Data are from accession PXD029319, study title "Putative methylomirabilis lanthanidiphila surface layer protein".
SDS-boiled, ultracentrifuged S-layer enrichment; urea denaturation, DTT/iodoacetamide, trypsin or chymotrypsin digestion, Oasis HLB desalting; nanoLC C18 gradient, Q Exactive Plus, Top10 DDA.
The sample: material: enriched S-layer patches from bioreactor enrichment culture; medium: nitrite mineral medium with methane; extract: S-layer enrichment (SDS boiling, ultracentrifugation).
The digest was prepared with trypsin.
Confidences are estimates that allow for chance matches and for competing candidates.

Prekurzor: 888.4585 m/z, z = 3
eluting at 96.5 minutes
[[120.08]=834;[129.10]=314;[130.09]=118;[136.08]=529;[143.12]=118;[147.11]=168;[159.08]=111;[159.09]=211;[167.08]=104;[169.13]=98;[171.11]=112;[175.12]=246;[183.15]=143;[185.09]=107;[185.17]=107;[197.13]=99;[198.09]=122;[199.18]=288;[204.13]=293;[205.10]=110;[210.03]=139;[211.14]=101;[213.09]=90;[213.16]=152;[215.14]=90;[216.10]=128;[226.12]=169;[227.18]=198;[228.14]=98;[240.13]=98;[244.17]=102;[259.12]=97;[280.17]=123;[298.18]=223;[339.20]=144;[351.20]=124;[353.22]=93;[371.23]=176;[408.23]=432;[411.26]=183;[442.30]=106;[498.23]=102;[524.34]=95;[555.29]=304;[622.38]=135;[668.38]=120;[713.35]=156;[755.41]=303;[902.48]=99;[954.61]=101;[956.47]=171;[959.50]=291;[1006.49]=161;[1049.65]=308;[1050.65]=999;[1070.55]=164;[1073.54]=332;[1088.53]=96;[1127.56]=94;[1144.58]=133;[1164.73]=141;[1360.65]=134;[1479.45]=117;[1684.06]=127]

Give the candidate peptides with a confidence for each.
{"LLGSVVANGSFTSQSAANGFSLFGFGK": "99%"}

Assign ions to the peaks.
120.08	imm. F
129.10	y1-H2O+
130.09	y1-NH3+
147.11	y1+
199.18	a2+
204.13	y2+
227.18	b2+
351.20	y3+
353.22	b4-H2O+
371.23	b4+
408.23	y4+
555.29	y5+
622.38	b7-H2O+
668.38	y6+
755.41	y7+
902.48	y8+
959.50	y9+
1073.54	y10+
1088.53	y22-H2O++
1127.56	y11-NH3+
1144.58	y11+

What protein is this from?
Curli production assembly/transport component CsgG (MELA_01068, A0A564ZHC2), residues 134 to 160.

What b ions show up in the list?
b2 and b4.

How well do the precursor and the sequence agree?
The mass error is +5.5 ppm, as the calculated m/z is 888.4536.